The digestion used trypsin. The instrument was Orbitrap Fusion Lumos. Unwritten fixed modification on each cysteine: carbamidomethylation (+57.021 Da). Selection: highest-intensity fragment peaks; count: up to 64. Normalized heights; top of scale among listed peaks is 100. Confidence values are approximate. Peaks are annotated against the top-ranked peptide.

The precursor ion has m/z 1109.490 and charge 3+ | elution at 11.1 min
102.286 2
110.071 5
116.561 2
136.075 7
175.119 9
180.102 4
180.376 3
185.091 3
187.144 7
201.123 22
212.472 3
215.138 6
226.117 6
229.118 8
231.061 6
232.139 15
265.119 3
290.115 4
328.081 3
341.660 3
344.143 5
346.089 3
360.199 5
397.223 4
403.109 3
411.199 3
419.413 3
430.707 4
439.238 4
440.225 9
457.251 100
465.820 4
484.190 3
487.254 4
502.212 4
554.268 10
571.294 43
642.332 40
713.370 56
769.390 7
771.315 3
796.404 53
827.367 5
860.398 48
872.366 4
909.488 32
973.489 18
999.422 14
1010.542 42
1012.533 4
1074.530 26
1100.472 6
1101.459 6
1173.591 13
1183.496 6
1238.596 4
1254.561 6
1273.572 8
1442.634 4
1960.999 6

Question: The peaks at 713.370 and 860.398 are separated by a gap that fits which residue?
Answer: The step is 147.028; methionine (M) with oxidation has residue mass 147.035 and matches it.

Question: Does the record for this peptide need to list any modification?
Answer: Yes. On the peptide: oxidation on M24.

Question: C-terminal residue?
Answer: Arginine, R.

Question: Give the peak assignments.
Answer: y1 +R at 175.12, y2 +G at 232.14, y3 +Q at 360.20, y4 +P at 457.25, y5 +N at 571.29, y6 +A at 642.33, y7 +A at 713.37, y8 +M(+15.99) at 860.40, y8^2+ at 430.71, y9 +I at 973.49, y9^2+ at 487.25, y10 +T at 1074.53, b2 +DL at 229.12, b3 +D at 344.14, b5 +GT at 502.21, b9 at 999.42, b10 +T at 1100.47, y4-H2O at 439.24, y4-NH3 at 440.23, y5-NH3 at 554.27, y8-CH4SO at 796.40, y9-CH4SO at 909.49, y10-CH4SO at 1010.54, b11-H2O at 1183.50, b14-H2O at 1442.63, a2 at 201.12, int(TL-CO) at 187.14, int(TL) at 215.14, int(PQ) at 226.12, int(DD) at 231.06, int(YT) at 265.12, int(M(+15.99)AA) at 290.12, int(DDD) at 346.09, int(DDDG) at 403.11, int(HTTA) at 411.20, Imm-H at 110.07, Imm-Y at 136.08

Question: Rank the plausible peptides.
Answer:
1. DLDGTCSLHTTASTLDDDGNYTIM(+15.99)AANPQGR - 99%

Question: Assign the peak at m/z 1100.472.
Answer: m/z 1100.472 is b10: the first 10 residues (DLDGTCSLHT), charge 1+.

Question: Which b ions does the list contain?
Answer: b2, b3, b5, b9 and b10.

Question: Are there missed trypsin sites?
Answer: None were missed.

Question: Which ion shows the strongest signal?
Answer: The identity of the m/z 457.251 peak is y4: the last 4 residues (PQGR), charge 1+.